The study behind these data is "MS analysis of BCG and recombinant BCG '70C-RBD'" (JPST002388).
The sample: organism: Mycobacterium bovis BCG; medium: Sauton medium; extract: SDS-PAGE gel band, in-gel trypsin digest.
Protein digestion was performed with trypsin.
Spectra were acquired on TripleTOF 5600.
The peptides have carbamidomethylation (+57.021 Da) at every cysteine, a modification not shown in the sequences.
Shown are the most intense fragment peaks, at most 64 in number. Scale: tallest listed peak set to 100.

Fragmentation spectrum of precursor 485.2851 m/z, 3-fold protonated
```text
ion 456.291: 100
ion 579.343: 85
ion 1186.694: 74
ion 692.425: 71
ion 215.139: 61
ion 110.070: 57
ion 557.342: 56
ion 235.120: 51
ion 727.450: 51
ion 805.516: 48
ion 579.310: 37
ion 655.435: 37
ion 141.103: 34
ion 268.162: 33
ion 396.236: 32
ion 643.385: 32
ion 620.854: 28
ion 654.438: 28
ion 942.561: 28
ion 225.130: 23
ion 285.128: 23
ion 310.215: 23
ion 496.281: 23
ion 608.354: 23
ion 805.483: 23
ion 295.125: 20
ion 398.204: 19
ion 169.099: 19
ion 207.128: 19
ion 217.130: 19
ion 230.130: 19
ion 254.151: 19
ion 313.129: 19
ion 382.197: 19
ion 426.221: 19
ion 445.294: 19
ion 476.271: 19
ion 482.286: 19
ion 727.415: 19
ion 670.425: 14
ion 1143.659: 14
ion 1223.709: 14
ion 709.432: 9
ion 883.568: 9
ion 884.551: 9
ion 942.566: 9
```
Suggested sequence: APVPFHLLPHVAR
Chance of being right: 0.99
Modified residues: none
Theoretical neutral mass: 1452.8354 Da
Intensity explained: 34%
Neutral mass: 1452.833 Da
Assigned peaks: imm. H 110.070, a2 141.103, b2 169.099, y10+++ 396.236, y4 482.286, y5 579.343, y11++ 643.385, y6 692.425, y7 805.516, y8 942.566, y10 1186.694